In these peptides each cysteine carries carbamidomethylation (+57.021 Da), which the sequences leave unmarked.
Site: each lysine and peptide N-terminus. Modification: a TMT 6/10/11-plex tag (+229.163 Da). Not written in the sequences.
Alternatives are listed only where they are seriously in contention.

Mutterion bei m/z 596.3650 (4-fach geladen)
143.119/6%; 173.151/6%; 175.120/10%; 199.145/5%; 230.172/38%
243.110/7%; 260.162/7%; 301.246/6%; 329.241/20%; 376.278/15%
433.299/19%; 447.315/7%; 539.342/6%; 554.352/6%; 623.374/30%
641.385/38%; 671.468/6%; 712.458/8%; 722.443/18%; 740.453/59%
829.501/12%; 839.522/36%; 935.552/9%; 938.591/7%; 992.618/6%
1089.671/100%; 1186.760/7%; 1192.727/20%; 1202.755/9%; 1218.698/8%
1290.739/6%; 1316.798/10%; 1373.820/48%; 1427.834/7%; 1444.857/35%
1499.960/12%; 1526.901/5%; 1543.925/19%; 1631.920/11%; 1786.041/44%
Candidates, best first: {"VPAGSVVVAGNLPSKDGK": "firm"}
Chemical formula: C98[13C]12H187N24[15N]3O30
Precursor mass error: +2.4 ppm
Matched intensity: 76%
Cleavages seen: 13 of 17
Protein: 2,3,4,5-tetrahydropyridine-2,6-dicarboxylate N-succinyltransferase (dapD, Q0KA05)
Observed mass: 2381.431 Da
Order not fixed by the main ion series: P2-G4, S14-D16
Fragment ions: 199.145 (int VV) | 230.172 (tag ion) | 243.110 (int AGN) | 301.246 (a1) | 329.241 (b1) | 376.278 (y1) | 433.299 (y2) | 554.352 (b4) | 623.374 (b5-H2O) | 641.385 (b5) | 712.458 (a6) | 722.443 (b6-H2O) | 740.453 (b6) | 839.522 (b7) | 938.591 (b8) | 992.618 (y5) | 1089.671 (y6) | 1202.755 (y7) | 1316.798 (y8) | 1373.820 (y9) | 1427.834 (y10-NH3) | 1444.857 (y10) | 1526.901 (y11-NH3) | 1543.925 (y11)

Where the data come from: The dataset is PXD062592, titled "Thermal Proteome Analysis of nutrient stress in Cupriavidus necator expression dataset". Origin (species): Cupriavidus necator H16. Sample details: strain: H16; material: cells. Enzymatic digestion was performed using trypsin. MS used: Q Exactive. The peak lists were processed by MaxQuant, which moves fragments of known charge to their 1+ m/z.